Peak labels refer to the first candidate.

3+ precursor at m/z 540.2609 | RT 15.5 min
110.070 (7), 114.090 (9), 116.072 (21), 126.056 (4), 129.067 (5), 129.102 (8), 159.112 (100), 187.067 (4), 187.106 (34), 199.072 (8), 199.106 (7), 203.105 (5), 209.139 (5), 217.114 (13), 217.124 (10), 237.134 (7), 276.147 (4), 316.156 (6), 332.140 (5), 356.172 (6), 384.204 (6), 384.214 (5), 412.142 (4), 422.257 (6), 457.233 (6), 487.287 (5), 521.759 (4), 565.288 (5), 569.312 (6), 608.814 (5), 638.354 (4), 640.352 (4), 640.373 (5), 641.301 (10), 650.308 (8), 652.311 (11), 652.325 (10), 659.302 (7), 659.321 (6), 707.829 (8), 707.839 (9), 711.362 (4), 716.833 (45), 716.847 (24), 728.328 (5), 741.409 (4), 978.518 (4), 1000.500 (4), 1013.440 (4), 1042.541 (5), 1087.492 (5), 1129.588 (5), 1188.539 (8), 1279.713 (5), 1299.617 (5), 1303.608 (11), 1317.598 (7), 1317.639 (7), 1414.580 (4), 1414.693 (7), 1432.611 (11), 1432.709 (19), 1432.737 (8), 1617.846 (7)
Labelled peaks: 116.07 = y1, 217.11 = y2, 638.35 = y6, 1042.54 = y10, 521.76 = y10++, 565.29 = y11++, 1303.61 = y13, 652.31 = y13++, 716.83 = y14++, 187.11 = b2, 316.16 = b3, 199.11 = y2-H2O, 384.21 = y7-H2O++, 707.83 = y14-H2O++, 159.11 = a2, 209.14 = internal HV-CO, 237.13 = internal HV, 110.07 = imm H
Leading candidate: SVESSSGEAFHVGKTP (90%)
Mods: none
Calculated monoisotopic mass: 1617.7635 Da
Backbone bonds with an ion: 7 of 15
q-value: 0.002
Source protein: Alpha-2-HS-glycoprotein (AHSG, P12763)
Protein positions: 320-335
Taxon: Bos taurus
Residues whose order the peaks leave open: S1-V2, G7-F10, H11-K14

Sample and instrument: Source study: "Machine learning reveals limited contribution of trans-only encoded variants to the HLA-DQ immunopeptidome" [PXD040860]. The material is from Homo sapiens. HLA-DQ-bound peptides were purified with an HLA-DQ-specific antibody from 16 HLA-homozygous B lymphoblastoid cell lines covering 14 frequent HLA-DQ molecules. The data were used to train and evaluate a peptide presentation predictor and to test whether trans-only HLA-DQ alpha/beta variants contribute to the HLA-DQ immunopeptidome. Each cell line's eluate was fractionated by reversed-phase HPLC, and each fraction was run separately. Sample conditions: run type: fraction series; strain: IHW09043; material: HLA-homozygous B lymphoblastoid cells; medium: RPMI with 15% fetal bovine serum and sodium pyruvate; extract: HLA-DQ-bound peptides (SPVL3 antibody affinity eluate); fraction: RP-HPLC fraction 18. Keep in mind that nobody digested this sample with a protease before measuring it. Spectrometer: TripleTOF 5600.